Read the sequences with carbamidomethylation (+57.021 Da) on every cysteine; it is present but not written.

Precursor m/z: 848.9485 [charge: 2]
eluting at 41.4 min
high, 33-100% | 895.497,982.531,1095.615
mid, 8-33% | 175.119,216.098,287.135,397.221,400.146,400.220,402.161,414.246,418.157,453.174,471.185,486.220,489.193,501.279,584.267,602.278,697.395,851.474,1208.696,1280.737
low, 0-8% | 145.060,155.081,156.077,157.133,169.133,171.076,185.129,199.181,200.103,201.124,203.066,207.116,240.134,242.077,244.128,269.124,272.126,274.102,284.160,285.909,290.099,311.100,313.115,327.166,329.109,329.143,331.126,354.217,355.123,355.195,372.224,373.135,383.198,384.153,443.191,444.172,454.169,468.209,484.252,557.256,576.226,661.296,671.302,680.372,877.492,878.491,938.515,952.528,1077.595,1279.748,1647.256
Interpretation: SDSGAAILSPTPVSPAAR [almost certain, 99%]
Mods: none | Elemental formula: C72H121N21O26 | Calculated mass: 1695.8792 Da | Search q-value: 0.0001 | Source protein: ADP-ribosylation factor GTPase-activating protein glo3 (MMYC01_204039, A0A175W5V0) | Residues: 301-318 | Stretches of unproven order: S1-D2, G4-A5, P10-T11, P12-V13, P15-A17
Annotated peaks: 145.06 [internal SG]; 157.13 [internal AI-CO]; 175.12 [y1]; 185.13 [internal AI]; 200.10 [internal GAA]; 201.12 [internal LS]; 203.07 [b2]; 216.10 [internal SGA]; 240.13 [internal PAA]; 284.16 [internal PVS]; 287.14 [internal SGAA]; 290.10 [b3]; 327.17 [internal SPAA]; 329.11 [b4-H2O]; 331.13 [internal DSGA]; 355.20 [internal VSPA]; 397.22 [y4-NH3]; 400.15 [b5-H2O]; 414.25 [y4]; 418.16 [b5]; 471.19 [b6-H2O]; 484.25 [y5-NH3]; 489.19 [b6]; 501.28 [y5]; 584.27 [b7-H2O]; 602.28 [b7]; 680.37 [y7-NH3]; 697.40 [y7]; 877.49 [y9-H2O]; 878.49 [y9-H2O 13C]; 895.50 [y9]; 982.53 [y10]; 1095.62 [y11]; 1208.70 [y12]; 1279.75 [y13]

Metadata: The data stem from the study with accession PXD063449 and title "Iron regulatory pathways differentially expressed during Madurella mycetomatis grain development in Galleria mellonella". Sampled organism(s): Madurella mycetomatis. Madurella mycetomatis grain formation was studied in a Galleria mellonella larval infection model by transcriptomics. Conditions of this sample: strain: MM55; material: mycelia; treatment: iron limitation; time: 7 days; medium: iron-deplete yeast nitrogen base with glucose and glutamine, pH 6.5; extract: SDS lysate, FASP tryptic digest. Digested with trypsin. Instrument and fragmentation method: Q Exactive, HCD.